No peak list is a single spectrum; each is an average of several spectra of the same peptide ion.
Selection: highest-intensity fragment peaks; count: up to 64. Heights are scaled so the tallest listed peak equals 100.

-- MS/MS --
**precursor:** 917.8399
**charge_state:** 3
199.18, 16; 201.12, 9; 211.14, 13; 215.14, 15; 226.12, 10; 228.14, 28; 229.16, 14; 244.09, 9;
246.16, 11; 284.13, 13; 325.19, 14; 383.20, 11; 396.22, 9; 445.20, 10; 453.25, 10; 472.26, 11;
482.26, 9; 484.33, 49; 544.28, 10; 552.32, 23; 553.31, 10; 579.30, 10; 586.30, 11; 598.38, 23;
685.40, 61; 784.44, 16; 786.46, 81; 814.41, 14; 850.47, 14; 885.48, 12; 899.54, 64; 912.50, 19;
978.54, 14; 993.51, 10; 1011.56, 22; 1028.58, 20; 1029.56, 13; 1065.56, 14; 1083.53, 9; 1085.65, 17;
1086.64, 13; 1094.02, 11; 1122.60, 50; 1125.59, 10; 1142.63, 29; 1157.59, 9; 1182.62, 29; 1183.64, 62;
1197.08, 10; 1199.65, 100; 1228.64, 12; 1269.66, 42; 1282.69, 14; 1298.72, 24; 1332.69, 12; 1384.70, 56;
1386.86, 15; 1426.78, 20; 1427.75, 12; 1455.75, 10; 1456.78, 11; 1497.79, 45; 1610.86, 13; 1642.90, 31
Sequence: ENIHKHRILILDFGSQYTQLVAR
Match confidence: 0.99
Mods: none
Molecular formula: C124H199N37O34
Calculated mass: 2750.4980 Da
Matched intensity: 22%
Bond coverage: 11 of 22
From protein: GMP synthase [glutamine-hydrolyzing] (guaA, P04079)
Position in protein: 3-25
Species: Escherichia coli
Order not fixed by the main ion series: E1-N2, I3-I8, Y17-V21, A22-R23
Peak labels:
m/z 246.16: y2
m/z 850.47: y7
m/z 978.54: y8
m/z 1065.56: y9
m/z 1122.60: y10
m/z 1269.66: y11
m/z 1384.70: y12
m/z 1497.79: y13
m/z 1610.86: y14
m/z 244.09: b2
m/z 1028.58: b8
m/z 1011.56: b8-NH3

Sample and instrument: Origin (species): Escherichia coli. Dissociation method: HCD.